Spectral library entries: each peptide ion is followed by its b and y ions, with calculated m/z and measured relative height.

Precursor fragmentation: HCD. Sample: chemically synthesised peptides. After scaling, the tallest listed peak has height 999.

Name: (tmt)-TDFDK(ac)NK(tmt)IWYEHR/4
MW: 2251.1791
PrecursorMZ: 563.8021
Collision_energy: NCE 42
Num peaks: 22
156.593 10 y2^2
175.119 579 y1
312.178 709 y2
331.218 120 b1
395.685 20 y5^2
439.727 20 b5^2
441.220 180 y3
446.245 999 b2
450.587 60 b7^3
550.308 20 b9^3
593.313 270 b3
604.284 529 y4
630.856 80 y7^2
675.377 330 b7^2
687.878 100 y8^2
708.340 639 b4
731.919 50 b8^2
772.930 20 y9^2
790.363 470 y5
878.446 90 b5
903.447 110 y6
992.489 50 b6

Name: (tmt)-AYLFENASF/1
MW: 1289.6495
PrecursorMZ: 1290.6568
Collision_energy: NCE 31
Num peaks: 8
301.207 350 b1
464.271 869 b2
577.355 999 b3
724.423 639 b4
853.466 739 b5
967.509 719 b6
1038.546 400 b7
1125.578 190 b8

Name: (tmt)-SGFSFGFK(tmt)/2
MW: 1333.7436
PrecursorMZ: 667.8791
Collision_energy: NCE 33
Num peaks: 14
317.202 719 b1
374.224 490 b2
376.276 979 y1
521.292 799 b3
523.344 300 y2
580.366 999 y3
608.324 649 b4
727.434 759 y4
755.393 500 b5
812.414 380 b6
814.466 789 y5
959.482 330 b7
961.534 240 y6
1018.556 450 y7

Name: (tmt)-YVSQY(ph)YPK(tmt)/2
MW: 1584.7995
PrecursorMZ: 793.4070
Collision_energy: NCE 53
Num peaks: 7
376.276 270 y1
393.234 999 b1
473.328 380 y2
492.302 330 b2
579.334 240 b3
636.392 20 y3
707.393 110 b4

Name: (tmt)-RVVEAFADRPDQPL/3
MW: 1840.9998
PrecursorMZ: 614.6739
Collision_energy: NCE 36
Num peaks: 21
132.102 111 y1
229.155 999 y2
243.174 222 b2^2
357.229 416 b4^2
392.748 83 b5^2
466.282 194 b6^2
501.800 166 b7^2
559.314 721 b8^2
569.293 28 y5
637.364 139 b9^2
685.891 28 b10^2
725.394 194 y6
743.404 666 b11^2
807.433 250 b12^2
840.421 55 y7
911.458 83 y8
1058.526 55 y9
1117.620 83 b8
1129.564 83 y10
1258.606 28 y11
1357.675 28 y12

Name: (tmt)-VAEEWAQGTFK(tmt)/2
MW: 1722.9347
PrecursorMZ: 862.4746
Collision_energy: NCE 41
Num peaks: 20
329.239 769 b1
376.276 500 y1
400.276 480 b2
523.344 320 y2
529.318 709 b3
624.392 150 y3
658.361 999 b4
681.413 440 y4
809.472 200 y5
844.440 390 b5
880.509 250 y6
915.477 280 b6
1043.536 120 b7
1066.588 110 y7
1100.557 70 b8
1195.631 40 y8
1201.605 40 b9
1324.673 20 y9
1348.673 10 b10
1395.711 60 y10

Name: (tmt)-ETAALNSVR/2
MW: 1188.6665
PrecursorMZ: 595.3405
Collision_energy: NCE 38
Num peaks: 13
175.119 989 y1
359.213 290 b1
460.260 140 b2
475.262 80 y4
531.298 380 b3
602.335 999 b4
659.383 110 y6
715.419 629 b5
730.421 210 y7
829.462 380 b6
831.468 519 y8
916.494 370 b7
1015.562 180 b8

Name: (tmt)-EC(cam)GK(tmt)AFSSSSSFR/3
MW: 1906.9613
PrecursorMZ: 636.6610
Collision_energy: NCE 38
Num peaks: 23
175.119 999 y1
322.187 80 y2
359.213 380 b1
409.219 40 y3
467.265 260 b4^2
496.251 70 y4
502.784 430 b5^2
519.243 100 b2
576.318 260 b6^2
583.283 90 y5
619.834 250 b7^2
663.350 160 b8^2
666.859 50 y10^2
670.315 160 y6
695.370 130 y11^2
706.866 240 b9^2
750.382 280 b10^2
757.348 230 y7
775.385 320 y12^2
793.898 270 b11^2
867.432 460 b12^2
904.416 140 y8
975.453 140 y9

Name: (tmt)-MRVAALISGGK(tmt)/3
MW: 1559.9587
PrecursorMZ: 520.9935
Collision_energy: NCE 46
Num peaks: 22
217.152 20 y2^2
259.160 360 b2^2
308.694 60 b3^2
344.212 250 b4^2
361.211 120 b1
376.276 220 y1
379.731 380 b5^2
433.297 270 y2
436.273 180 b6^2
490.319 529 y3
492.815 20 b7^2
517.312 110 b2
522.834 30 y9^2
536.331 30 b8^2
577.351 999 y4
616.380 50 b3
687.417 240 b4
690.435 190 y5
758.454 450 b5
803.519 60 y6
871.539 240 b6
1044.661 40 y9

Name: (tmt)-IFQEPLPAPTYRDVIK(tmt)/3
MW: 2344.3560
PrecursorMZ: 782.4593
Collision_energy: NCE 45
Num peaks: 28
343.254 999 b1
376.276 569 y1
430.282 20 y5^2
489.360 280 y2
490.323 659 b2
511.813 20 y6^2
588.428 280 y3
610.864 50 y8^2
618.381 719 b3
646.382 20 y9^2
694.909 150 y10^2
703.455 210 y4
747.424 829 b4
751.451 30 y11^2
799.977 70 y12^2
844.477 200 b5
859.556 20 y5
879.475 30 b13^2
957.561 190 b6
985.551 60 b15^2
1022.620 40 y6
1125.651 40 b8
1220.720 110 y8
1291.757 50 y9
1388.810 230 y10
1501.894 20 y11
1598.947 100 y12
1727.989 10 y13

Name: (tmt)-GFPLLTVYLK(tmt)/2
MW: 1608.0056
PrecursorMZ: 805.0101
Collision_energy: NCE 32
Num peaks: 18
287.192 270 b1
376.276 500 y1
434.260 999 b2
489.360 260 y2
531.313 80 b3
644.397 220 b4
652.423 420 y3
661.918 50 y9^2
751.492 230 y4
757.481 280 b5
852.539 400 y5
858.529 270 b6
957.597 200 b7
965.623 210 y6
1120.660 180 b8
1175.760 859 y8
1233.745 140 b9
1322.828 90 y9